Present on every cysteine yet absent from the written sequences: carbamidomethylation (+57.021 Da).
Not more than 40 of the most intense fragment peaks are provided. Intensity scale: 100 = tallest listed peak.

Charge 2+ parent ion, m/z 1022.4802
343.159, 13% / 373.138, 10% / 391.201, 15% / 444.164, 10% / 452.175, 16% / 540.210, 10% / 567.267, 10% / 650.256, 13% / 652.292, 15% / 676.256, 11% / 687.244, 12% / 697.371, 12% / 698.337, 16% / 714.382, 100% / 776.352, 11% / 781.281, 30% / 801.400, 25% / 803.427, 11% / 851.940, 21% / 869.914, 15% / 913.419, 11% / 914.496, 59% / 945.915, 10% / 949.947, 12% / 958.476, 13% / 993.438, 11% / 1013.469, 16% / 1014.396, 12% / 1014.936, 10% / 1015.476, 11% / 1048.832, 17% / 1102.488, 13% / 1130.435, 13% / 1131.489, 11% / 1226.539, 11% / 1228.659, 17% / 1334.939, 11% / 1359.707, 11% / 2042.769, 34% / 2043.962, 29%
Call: GGEEANEESNLLSPVQDGAK (strong)
Mass error: +3.2 ppm | Backbone bonds with an ion: 6 of 19 | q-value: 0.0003 | Protein: Inositol 1,4,5-trisphosphate-gated calcium channel ITPR2 (Itpr2, Q9Z329) | Position in protein: 1148-1167 | Measured neutral mass: 2042.946 Da | Order not fixed by the main ion series: G1-E4, N6-E8, S9-L11, P14-K20
Peak identities:
- 714.382: y7
- 801.400: y8
- 914.496: y9
- 1228.659: y12
- 373.138: b4
- 444.164: b5
- 540.210: b6-H2O
- 1226.539: b12-NH3
- 1013.469: precursor-H2O 2+
- 2043.962: precursor

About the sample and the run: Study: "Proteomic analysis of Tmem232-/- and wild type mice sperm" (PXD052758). In terms of species, the sample is from Mus musculus. Sample conditions: material: sperm from caudal epididymis; time: 8 weeks old; multiplexed genotypes: Tmem232 knockout and wild type. The sample was digested using trypsin. Note that the instrument was timsTOF Pro. Peaks come from MaxQuant's processed lists, in which most multiply charged fragments are given as 1+.